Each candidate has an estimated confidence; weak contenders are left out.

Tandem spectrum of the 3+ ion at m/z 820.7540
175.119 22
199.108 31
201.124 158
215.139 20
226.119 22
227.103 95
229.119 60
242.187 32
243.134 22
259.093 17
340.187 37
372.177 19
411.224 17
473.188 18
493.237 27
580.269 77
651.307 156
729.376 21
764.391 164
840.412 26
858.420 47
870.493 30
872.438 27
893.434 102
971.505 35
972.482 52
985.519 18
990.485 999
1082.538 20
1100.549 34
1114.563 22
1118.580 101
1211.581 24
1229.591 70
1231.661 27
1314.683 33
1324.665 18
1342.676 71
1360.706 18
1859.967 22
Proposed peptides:
1) DLEDKKEIEELKPEIASSGSSR: high, 99%
Precursor error: +0.4 ppm
Intensity explained: 96%
Backbone bonds with an ion: 16 of 21
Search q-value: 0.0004
Protein: Small ribosomal subunit protein RACK1 (rack-1, Q21215)
Position in protein: 266-287
Taxon: Caenorhabditis elegans
Measured neutral mass: 2459.240 Da
Termini: one end was not made by the enzyme
Assigned peaks:
175.12	y1+
199.11	internal PE-CO
201.12	a2+
215.14	internal LE-CO
227.10	internal PE
229.12	b2+
242.19	internal LK
243.13	internal LE
259.09	internal EE
340.19	internal PEI
372.18	internal EIE
411.22	internal PEIA
473.19	b4+
493.24	y5+
580.27	y6+
651.31	y7+
729.38	b6+
764.39	y8+
840.41	b7-H2O+
858.42	b7+
893.43	y9+
971.51	b8+
972.48	y10-H2O+
990.49	y10+
1082.54	b9-H2O+
1100.55	b9+
1118.58	y11+
1211.58	b10-H2O+
1229.59	b10+
1231.66	y12+
1314.68	a11+
1324.67	b11-H2O+
1342.68	b11+
1360.71	y13+
1859.97	y17+

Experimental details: The sample was taken from Caenorhabditis elegans. Recorded for this sample: strain: syp-4::ha(ie29); gfp::cosa-1(meIs8); genotype: HA-tagged SYP-4, GFP-tagged COSA-1; material: meiotic nuclei from germline; time: young adult (48 hours after L1); medium: peptone-enriched nematode growth medium with E. coli OP50; treatment: bait: anti-HA antibody (SYP-4::HA); extract: anti-HA immunoprecipitation, in-gel digestion. Digestion of the proteins employed chymotrypsin.